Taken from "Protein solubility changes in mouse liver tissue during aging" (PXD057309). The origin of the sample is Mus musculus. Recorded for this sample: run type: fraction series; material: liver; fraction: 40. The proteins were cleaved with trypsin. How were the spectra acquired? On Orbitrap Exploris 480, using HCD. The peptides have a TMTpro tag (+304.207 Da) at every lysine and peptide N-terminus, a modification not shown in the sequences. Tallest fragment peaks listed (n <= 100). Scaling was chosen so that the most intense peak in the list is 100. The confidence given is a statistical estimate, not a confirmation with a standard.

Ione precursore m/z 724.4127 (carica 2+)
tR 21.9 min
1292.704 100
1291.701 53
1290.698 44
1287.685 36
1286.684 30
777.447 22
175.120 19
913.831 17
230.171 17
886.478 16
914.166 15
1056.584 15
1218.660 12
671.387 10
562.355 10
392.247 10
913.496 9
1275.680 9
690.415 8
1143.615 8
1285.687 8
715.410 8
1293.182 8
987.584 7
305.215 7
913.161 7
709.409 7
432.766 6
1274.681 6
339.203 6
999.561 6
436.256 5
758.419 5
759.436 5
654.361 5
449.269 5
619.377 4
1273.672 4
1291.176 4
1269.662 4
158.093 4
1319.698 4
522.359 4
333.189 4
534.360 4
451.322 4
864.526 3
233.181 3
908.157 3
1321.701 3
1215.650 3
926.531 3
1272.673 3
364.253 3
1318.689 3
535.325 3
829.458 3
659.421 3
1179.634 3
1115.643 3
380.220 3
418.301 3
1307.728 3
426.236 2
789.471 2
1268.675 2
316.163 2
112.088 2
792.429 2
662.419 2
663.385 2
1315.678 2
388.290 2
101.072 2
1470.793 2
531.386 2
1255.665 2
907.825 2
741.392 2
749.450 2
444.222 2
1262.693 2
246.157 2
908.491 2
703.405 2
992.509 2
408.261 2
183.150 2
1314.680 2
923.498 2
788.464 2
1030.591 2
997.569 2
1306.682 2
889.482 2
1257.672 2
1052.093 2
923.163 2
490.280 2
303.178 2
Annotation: y1 (175.120), y2 (246.157), y3 (333.189), y6 (671.387), y7 (758.419), y8 (829.458), y9 (886.478), y10 (999.561), y11 (1056.584), b1 (392.247), b2 (449.269), b3 (562.355), b4 (619.377), b5 (690.415), b6 (777.447), b8 (987.584), b9 (1115.643), y1-NH3 (158.093), y3-NH3 (316.163), y4-NH3 (444.222), y6-NH3 (654.361), y7-NH3 (741.392), b6-H2O (759.436), a1 (364.253), a3 (534.360), a5 (662.419), a6 (749.450), precursor-H2O^2+ (715.410), int PLQ (339.203), int SPLQ (426.236), Q immonium (101.072), R-NH3 immonium (112.088), intact tag (305.215)
Top hit: SGLGASPLQSAR
Certainty: 0.90
Monoisotopic mass: 1446.8115 Da | Precursor error: -0.5 ppm | Cleavages seen: 10 of 11 | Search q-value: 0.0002 | Taxon: Mus musculus | Neutral mass: 1446.811 Da
Probable co-eluting peptide: LLEEHAK [z=2] - y1 (451.322), y2 (522.359), b2 (531.386), y3 (659.421), y4 (788.464), b4 (789.471), b5 (926.531), b6 (997.569), y6 (1030.591)